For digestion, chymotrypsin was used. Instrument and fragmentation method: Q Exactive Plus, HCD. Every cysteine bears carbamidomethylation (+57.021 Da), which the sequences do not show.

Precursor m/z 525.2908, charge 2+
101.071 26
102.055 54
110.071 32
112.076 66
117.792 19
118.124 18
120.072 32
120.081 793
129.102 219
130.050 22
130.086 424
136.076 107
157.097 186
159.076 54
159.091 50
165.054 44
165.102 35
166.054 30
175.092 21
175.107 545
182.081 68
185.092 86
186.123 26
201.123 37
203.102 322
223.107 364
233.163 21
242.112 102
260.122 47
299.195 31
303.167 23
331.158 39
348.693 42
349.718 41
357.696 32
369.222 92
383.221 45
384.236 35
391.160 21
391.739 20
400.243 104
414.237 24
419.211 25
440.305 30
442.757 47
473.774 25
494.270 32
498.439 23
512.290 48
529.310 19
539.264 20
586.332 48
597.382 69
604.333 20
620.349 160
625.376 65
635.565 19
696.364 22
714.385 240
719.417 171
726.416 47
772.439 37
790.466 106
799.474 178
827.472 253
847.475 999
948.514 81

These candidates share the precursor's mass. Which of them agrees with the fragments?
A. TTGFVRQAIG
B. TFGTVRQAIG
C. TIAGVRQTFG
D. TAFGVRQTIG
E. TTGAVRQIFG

Answer E: TTGAVRQIFG.

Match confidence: 99%
Assignments: 101.071 is imm Q | 120.081 is imm F | 159.076 is int TG | 175.107 is a2 | 185.092 is b2-18 | 203.102 is b2 | 223.107 is y2 | 242.112 is b3-18 | 260.122 is b3 | 303.167 is a4 | 331.158 is b4 | 348.693 is b7-18(2+) | 357.696 is b7(2+) | 384.236 is int VRQ | 414.237 is b8(2+) | 586.332 is b6 | 620.349 is y5 | 714.385 is b7 | 719.417 is y6 | 799.474 is a8 | 827.472 is b8 | 847.475 is y8 | 948.514 is y9